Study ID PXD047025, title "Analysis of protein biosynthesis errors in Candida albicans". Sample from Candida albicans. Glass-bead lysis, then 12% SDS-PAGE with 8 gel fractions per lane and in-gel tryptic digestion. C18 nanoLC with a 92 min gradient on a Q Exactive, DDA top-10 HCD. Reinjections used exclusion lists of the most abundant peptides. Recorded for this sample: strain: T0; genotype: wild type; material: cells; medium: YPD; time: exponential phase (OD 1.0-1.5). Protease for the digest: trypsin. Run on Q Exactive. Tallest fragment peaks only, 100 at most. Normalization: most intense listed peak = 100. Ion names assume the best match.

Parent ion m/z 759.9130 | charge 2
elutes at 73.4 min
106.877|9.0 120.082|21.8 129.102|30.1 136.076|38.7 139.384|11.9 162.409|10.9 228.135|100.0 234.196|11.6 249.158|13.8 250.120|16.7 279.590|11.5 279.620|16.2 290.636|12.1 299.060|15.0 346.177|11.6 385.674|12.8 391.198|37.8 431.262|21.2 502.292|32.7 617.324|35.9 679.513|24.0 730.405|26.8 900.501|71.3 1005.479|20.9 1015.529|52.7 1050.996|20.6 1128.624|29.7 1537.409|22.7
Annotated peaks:
431.262 y4
502.292 y5
617.324 y6
730.405 y7
900.501 y9
1015.529 y10
1128.624 y11
228.135 b2
391.198 b3
129.102 y1-H2O
136.076 imm. Y
Suggested sequence: INYLDGLIDAGNLK 0.99
Monoisotopic mass: 1517.8090 Da; Matched intensity: 64%; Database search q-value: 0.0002; Protein's organism: Candida albicans